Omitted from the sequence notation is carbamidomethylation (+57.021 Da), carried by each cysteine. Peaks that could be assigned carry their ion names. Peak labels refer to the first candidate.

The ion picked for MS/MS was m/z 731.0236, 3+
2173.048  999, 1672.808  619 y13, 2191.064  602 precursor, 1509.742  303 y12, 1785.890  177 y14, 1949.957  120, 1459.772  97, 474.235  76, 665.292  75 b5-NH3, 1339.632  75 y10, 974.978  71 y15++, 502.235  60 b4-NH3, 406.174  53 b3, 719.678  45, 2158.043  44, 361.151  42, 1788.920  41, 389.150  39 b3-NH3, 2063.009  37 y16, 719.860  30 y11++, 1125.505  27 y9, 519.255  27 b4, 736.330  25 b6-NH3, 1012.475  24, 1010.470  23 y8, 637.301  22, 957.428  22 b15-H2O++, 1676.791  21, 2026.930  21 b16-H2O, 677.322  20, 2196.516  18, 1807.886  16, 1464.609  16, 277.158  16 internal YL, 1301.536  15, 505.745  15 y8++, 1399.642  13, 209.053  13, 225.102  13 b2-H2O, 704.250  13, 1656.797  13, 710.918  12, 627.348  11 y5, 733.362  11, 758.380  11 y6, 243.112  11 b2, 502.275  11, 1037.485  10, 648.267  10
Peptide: QNYLYAVK(+86.04)DHDMFGYIK
Match confidence: good
PTMs: hydroxyisobutyrylation on K8; Molecular formula: C102H147N23O29S; Monoisotopic mass: 2190.0456 Da; Precursor mass error: +1.5 ppm; Bond coverage: 11 of 16; Order not fixed by the main ion series: H10-D11, F13-K17

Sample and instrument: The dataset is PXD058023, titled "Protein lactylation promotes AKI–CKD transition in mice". Source organism: Mus musculus. Kidney tissue ground in liquid nitrogen and lysed in 8 M urea with deacetylase inhibitors (NAM, TSA). Proteins reduced with DTT, alkylated with iodoacetamide and digested with trypsin. Lactyl-lysine peptides enriched, analysed by LC-MS/MS on a timsTOF Pro. Experimental condition: material: kidney. Digestion was done with trypsin. The measurements were made on timsTOF Pro. Note that fragments of known charge are reported as if singly charged.